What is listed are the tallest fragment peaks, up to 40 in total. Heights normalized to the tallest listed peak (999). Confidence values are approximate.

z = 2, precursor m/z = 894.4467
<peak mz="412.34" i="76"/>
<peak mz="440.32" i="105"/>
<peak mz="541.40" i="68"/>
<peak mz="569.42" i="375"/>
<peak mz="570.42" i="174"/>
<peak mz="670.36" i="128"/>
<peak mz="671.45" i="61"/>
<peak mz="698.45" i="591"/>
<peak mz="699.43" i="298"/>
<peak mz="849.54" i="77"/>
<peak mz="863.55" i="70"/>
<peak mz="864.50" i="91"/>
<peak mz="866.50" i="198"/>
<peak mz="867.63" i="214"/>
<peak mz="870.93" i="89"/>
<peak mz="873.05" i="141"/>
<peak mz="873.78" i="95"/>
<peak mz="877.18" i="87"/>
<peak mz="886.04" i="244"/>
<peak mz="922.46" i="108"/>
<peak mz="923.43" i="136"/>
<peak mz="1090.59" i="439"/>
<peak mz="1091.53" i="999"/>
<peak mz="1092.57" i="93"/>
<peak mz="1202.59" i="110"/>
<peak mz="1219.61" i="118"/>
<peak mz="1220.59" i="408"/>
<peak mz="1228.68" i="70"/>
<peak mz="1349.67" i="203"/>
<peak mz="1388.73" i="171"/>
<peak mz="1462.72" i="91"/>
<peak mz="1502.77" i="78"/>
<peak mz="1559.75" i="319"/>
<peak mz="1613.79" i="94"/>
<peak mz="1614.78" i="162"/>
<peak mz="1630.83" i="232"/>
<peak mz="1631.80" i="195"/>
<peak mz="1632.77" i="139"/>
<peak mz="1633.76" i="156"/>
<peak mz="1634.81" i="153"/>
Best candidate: (+229.16)-PLEEPAPTYC(+57.02)PER [90%]
Modified residues: a TMT 6/10/11-plex tag on the N-terminus and carbamidomethylation on C10; Calculated monoisotopic mass: 1786.8763 Da; Intensity explained: 39%; Protein: Probable ATP-dependent RNA helicase DHX37 (DHX37, Q8IY37); Location: 1017-1029; Measured neutral mass: 1786.879 Da; Order taken from the database: P1-L2, P5-A6, P7-E12
Fragment annotation:
m/z 922.46: y(7)
m/z 1090.59: y(9)
m/z 1219.61: y(10)
m/z 440.32: b(2)
m/z 569.42: b(3)
m/z 698.45: b(4)
m/z 866.50: b(6)
m/z 1613.79: b(12)
m/z 1202.59: y(10)-NH3
m/z 849.54: b(6)-NH3
m/z 412.34: a(2)
m/z 541.40: a(3)
m/z 670.36: a(4)
m/z 570.42: b(3) 13C
m/z 699.43: b(4) 13C

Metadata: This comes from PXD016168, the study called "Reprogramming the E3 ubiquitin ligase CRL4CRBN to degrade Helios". The sample comes from Homo sapiens. Recorded for this sample: run type: fraction series; strain: Jurkat; material: cells; health: T-cell acute lymphoblastic leukemia cell line; time: 4 hours; tmt channels: vehicle (DMSO) x3, ALV1 1 µM, ALV2 1 µM; fraction: 8. The digesting enzyme was trypsin. The instrument was Orbitrap Fusion Lumos, and the fragmentation method was CID. Fragment tolerance: 0.5 m/z.